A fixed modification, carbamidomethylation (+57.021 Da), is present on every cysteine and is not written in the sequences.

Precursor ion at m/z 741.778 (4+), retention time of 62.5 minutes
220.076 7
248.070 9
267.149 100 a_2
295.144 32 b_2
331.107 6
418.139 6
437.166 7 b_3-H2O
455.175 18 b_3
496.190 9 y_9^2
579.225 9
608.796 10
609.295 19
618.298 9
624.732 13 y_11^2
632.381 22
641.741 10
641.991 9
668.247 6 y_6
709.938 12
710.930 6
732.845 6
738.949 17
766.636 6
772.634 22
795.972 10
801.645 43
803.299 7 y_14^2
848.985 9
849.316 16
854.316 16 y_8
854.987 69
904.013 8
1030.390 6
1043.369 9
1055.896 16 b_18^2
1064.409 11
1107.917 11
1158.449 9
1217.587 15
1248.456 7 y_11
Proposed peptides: {"FFCSTSCSTGH[Oxidation]ANNEPCHGEGSCGCK": "outside chance"}
Precursor neutral mass: 2963.083 Da

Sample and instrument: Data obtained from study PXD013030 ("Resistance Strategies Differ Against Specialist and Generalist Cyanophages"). Conditions of this sample: organism: Synechococcus; treatment: cyanophage infection. Proteins were digested with trypsin. Fragmentation: HCD; instrument: Q Exactive.